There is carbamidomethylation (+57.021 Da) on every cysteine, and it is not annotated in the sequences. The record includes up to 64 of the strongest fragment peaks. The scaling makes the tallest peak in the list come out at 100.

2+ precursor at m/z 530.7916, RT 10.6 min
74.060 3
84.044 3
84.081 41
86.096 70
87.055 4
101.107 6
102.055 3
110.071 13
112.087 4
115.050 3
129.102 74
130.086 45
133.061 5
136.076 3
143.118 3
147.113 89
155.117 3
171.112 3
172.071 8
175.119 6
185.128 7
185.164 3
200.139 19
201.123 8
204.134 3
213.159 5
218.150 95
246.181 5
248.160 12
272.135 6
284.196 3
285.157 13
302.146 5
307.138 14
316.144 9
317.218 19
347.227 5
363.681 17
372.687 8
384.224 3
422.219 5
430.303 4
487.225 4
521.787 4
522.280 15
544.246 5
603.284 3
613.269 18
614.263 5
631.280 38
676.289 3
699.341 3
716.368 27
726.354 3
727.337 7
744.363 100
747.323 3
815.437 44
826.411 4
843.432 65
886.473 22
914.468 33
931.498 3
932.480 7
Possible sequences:
* RDSQGSLVAK (prob. 0.99)
Modifications: none
Calculated monoisotopic mass: 1059.5673 Da
Error: +1.3 ppm
Matched intensity: 88%
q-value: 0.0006
Observed mass: 1059.569 Da
Residues whose order the peaks leave open: R1-D2, S3-Q4
Ions assigned: [(147.113, "y1"), (218.150, "y2"), (317.218, "y3"), (430.303, "y4"), (272.135, "b2"), (487.225, "b4"), (544.246, "b5"), (631.280, "b6"), (316.144, "b6++"), (744.363, "b7"), (372.687, "b7++"), (843.432, "b8"), (422.219, "b8++"), (914.468, "b9"), (129.102, "y1-H2O"), (130.086, "y1-NH3"), (200.139, "y2-H2O"), (201.123, "y2-NH3"), (613.269, "b6-H2O"), (307.138, "b6-H2O++"), (726.354, "b7-H2O"), (727.337, "b7-NH3"), (363.681, "b7-H2O++"), (826.411, "b8-NH3"), (603.284, "a6"), (716.368, "a7"), (815.437, "a8"), (886.473, "a9"), (521.787, "precursor-H2O++"), (522.280, "precursor-NH3++"), (143.118, "internal-VA-CO"), (171.112, "internal-VA"), (185.164, "internal-LV-CO"), (213.159, "internal-LV"), (284.196, "internal-LVA"), (84.044, "immonium Q-NH3"), (84.081, "immonium K-NH3"), (86.096, "immonium L/I"), (101.107, "immonium K"), (112.087, "immonium R-NH3")]

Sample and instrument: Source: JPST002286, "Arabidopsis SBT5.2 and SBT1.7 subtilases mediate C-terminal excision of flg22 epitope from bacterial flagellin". The sample: organism: Arabidopsis thaliana; strain: Columbia; material: leaf apoplastic fluid; genotype: wild type; extract: Lys-C/trypsin digest. Enzymatic digestion was performed using trypsin. Instrument: Q Exactive (fragmentation by HCD).